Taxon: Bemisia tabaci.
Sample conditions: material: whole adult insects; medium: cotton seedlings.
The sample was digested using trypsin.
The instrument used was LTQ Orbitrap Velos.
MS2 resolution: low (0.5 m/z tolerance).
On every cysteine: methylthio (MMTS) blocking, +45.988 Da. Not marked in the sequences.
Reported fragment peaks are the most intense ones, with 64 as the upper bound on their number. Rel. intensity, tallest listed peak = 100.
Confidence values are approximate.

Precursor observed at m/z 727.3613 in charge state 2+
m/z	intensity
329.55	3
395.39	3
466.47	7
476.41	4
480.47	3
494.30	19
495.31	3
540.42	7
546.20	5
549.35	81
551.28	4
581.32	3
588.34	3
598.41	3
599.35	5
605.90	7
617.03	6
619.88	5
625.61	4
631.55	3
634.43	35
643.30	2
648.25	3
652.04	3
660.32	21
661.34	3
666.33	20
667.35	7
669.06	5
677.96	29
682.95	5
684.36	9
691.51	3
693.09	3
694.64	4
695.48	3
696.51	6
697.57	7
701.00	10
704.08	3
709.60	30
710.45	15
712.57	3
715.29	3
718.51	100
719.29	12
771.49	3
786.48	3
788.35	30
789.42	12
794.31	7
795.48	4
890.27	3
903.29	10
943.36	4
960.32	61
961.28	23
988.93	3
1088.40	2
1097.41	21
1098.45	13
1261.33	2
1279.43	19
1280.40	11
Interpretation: VSGIHGDKNQQDR
ID confidence: confident, 99%
Modified residues: none; Calculated mass: 1452.7070 Da; Precursor mass error: +0.8 ppm; Matched intensity: 74%; Cleavages seen: 10 of 12; Organism: Bemisia tabaci; Order not shown by the fragments: Q10-D12
Peak labels: 718.51 prec-18^2, 549.35 y9^2, 960.32 y8, 634.43 y11^2, 788.35 y6, 677.96 y12^2, 961.28 y8 M+1, 660.32 y5, 1097.41 y9, 666.33 b7, 494.30 b5, 1279.43 b12, 1098.45 y9 M+1, 789.42 y6 M+1, 1280.40 b12 M+1, 903.29 y7, 605.90 y10^2, 794.31 b8, 667.35 b7 M+1, 546.20 y4, 943.36 y8-17, 795.48 b8 M+1, 551.28 b6, 648.25 b7-18, 890.27 b9-18, 661.34 y5 M+1, 495.31 b5 M+1